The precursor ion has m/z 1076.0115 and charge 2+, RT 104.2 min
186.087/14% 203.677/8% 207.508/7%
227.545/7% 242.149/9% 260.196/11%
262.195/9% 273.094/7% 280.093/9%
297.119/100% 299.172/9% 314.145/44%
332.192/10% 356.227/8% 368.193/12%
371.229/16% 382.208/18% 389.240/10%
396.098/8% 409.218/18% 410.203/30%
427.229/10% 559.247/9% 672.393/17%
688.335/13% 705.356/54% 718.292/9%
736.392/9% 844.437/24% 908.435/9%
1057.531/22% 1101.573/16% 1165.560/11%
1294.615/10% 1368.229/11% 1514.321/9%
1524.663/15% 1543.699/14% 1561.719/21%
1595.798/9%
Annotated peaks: 186.087 (b(2)) | 242.149 (int(QL)) | 260.196 (y(2)) | 297.119 (b(3)-NH3) | 299.172 (int(GQL)) | 314.145 (b(3)) | 371.229 (y(3)-H2O) | 389.240 (y(3)) | 409.218 (b(4)-H2O) | 410.203 (b(4)-NH3) | 427.229 (b(4)) | 672.393 (y(6)-CH4SO) | 736.392 (y(6)) | 844.437 (y(8)-CH4SO) | 908.435 (y(8)) | 1101.573 (y(11)-CH4SO) | 1165.560 (y(11)) | 1294.615 (y(12)) | 1524.663 (y(14)) | 1561.719 (y(15)-CH4SO)
Putative peptide: QGQLVTDDESGIGDM[Oxidation]TVELK (prob. 99%)
Modified residues: oxidation on M15 | Molecular formula: C88H147N23O37S | Explained intensity: 61% | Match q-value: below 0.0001 | Protein match: Transporter (CT0395, Q8KFD2) | Order not shown by the fragments: Q1-G2, V5-T6, S10-I12, G13-D14, M15-V17, L19-K20

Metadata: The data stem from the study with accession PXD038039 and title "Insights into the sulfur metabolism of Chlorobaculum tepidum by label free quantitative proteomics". The sample derives from Chlorobaculum tepidum TLS. The sample: material: whole cell lysate; time: 20 hours post incubation. The proteins had been digested by trypsin. Fragment ions were generated by HCD.